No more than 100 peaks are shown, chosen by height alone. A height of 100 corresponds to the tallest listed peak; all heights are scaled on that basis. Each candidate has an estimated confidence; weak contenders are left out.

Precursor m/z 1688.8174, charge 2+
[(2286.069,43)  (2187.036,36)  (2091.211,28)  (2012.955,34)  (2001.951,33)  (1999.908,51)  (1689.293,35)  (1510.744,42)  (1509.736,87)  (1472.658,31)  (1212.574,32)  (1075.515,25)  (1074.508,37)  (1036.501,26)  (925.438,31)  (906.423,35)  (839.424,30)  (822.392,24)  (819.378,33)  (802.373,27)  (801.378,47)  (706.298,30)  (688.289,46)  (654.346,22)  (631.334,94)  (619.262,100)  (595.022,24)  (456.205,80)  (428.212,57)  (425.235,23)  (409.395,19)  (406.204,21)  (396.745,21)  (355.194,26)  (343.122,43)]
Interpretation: Q[Ammonia-loss]SSGLYSLSSVVSVTSSSQPVTC[Carbamidomethyl]NVAHPATNTK [30%]
Observed mass: 3375.620 Da
Peak annotations: 631.33 (y6), 839.42 (y8), 1212.57 (y11), 1509.74 (y14), 1999.91 (y19), 343.12 (b4), 456.21 (b5), 619.26 (b6), 706.30 (b7), 819.38 (b8), 906.42 (b9), 822.39 (y8-NH3), 688.29 (b7-H2O), 801.38 (b8-H2O), 1074.51 (b11-H2O), 428.21 (a5), 1075.52 (b11-H2O 13C), 1510.74 (y14 13C)

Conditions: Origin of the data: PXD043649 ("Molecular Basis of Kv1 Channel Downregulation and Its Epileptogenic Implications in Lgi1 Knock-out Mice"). The specimen is from Mus musculus. The study asks why Kv1 potassium channels are downregulated in Lgi1 knock-out mice, a model of autosomal dominant lateral temporal lobe epilepsy. Kv1.2 complexes were immunoprecipitated from brains or hippocampi of wild type and Lgi1 knock-out juvenile mice in triplicate and analysed by mass spectrometry to compare the Kv1 interactome. Sample conditions: extract: anti-Kv1.2 immunoprecipitate (CHAPS-solubilised). Enzyme: trypsin. What were the spectra measured on? Q Exactive.